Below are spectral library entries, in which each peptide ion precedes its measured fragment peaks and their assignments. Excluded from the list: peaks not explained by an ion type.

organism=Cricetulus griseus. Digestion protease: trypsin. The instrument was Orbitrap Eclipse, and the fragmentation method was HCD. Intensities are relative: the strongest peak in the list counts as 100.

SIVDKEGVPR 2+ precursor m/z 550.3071
173.128 100 a2+
175.118 11 y1+
201.123 72 b2+
244.129 11 int(DK)
255.145 7 y2-NH3+
272.171 24 y2+
300.192 7 b3+
343.202 20 y6++
400.715 24 y7++
415.217 6 b4+
428.261 35 y4+
441.243 5 y8-H2O++
450.250 71 y8++
506.794 7 y9++
557.302 47 y5+
654.344 4 b6-H2O+
672.356 8 b6+
685.396 35 y6+
800.424 76 y7+
899.491 74 y8+
Chance of being right: 99%

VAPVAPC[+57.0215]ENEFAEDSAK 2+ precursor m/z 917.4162
169.133 36 int(PV-CO)
171.112 4 b2+
197.128 33 int(PV)
218.149 4 y2+
268.165 64 b3+
305.183 3 y3+
339.240 5 a4+
367.233 18 b4+
410.276 11 a5+
438.270 14 b5+
620.287 6 y6+
630.218 4 int(PC[+57.0215]ENE)
698.785 43 y12++
734.307 25 y13++
767.359 5 y7+
832.366 35 y15++
867.880 5 y16++
1010.435 7 y9+
1139.479 6 y10+
1299.509 7 y11+
1379.549 3 y12-NH3+
1396.565 100 y12+
1467.599 25 y13+
1566.675 5 y14+
Chance of being right: 99%

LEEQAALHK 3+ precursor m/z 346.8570
110.071 61 imm. H
129.102 100 y1-H2O+
130.087 40 y1-NH3+
147.113 62 y1+
215.139 62 a2+
223.156 16 int(LH-CO)
240.098 22 int(EQ-H2O)
243.134 33 b2+
251.150 37 int(LH)
258.109 14 int(EQ)
266.161 28 y2-H2O+
284.170 68 y2+
322.187 19 int(ALH)
325.686 34 y6-NH3++
334.199 13 y6++
389.714 35 y7-H2O++
397.257 40 y3+
454.234 52 y8-H2O++
468.292 47 y4+
500.239 13 b4+
539.327 65 y5+
650.358 26 y6-NH3+
667.385 30 y6+
Chance of being right: 99%

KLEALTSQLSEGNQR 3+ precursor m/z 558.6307
173.128 22 int(LS-CO)
175.118 28 y1+
183.112 8 int(LS-H2O)
187.144 19 int(LT-CO)
201.123 23 int(LS)
215.139 10 int(LT)
216.098 11 int(SQ)
217.081 11 int(SE)
242.150 10 int(QL)
427.240 9 b8-H2O++
474.240 42 y4+
555.354 8 b5+
603.283 32 y5+
656.395 14 b6+
690.313 100 y6+
803.402 28 y7+
854.463 8 b8-NH3+
871.492 33 b8+
Chance of being right: 99%